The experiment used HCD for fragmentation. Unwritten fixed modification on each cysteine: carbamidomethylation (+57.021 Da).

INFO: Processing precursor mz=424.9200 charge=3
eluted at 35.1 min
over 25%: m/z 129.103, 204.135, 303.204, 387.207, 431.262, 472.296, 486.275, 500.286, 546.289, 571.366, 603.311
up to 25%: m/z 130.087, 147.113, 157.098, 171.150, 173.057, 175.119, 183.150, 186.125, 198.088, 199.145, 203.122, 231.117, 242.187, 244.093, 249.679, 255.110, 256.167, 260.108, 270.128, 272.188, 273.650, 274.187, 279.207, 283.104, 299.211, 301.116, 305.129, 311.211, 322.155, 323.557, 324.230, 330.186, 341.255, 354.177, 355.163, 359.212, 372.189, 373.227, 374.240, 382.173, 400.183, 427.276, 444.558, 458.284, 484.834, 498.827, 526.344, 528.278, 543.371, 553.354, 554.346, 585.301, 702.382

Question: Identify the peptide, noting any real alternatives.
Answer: IKMVVVGN[+0.9840]GAVGK (fairly confident, 90%)

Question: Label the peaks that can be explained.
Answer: y(1) +K 147.11 | y(2) +G 204.14 | y(3) +V 303.20 | y(4) +A 374.24 | y(5) +G 431.26 | y(6) +N[+0.9840] 546.29 | y(6)++ 273.65 | y(7) +G 603.31 | y(8) +V 702.38 | b(2) +IK 242.19 | b(3) +M 373.23 | b(4) +V 472.30 | b(5) +V 571.37 | y(1)-H2O 129.10 | y(1)-NH3 130.09 | y(2)-H2O 186.13 | b(5)-H2O 553.35 | a(5) 543.37 | internal VG 157.10 | internal VV-CO 171.15 | internal GN[+0.9840] 173.06 | internal VV 199.15 | internal MV-CO 203.12 | internal MV 231.12 | internal N[+0.9840]GA 244.09 | internal VVG 256.17 | internal GN[+0.9840]GA 301.12 | internal MVV 330.19 | internal KMV 359.21 | internal KMVV 458.28

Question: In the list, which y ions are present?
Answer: y1, y2, y3, y4, y5, y6, y7 and y8.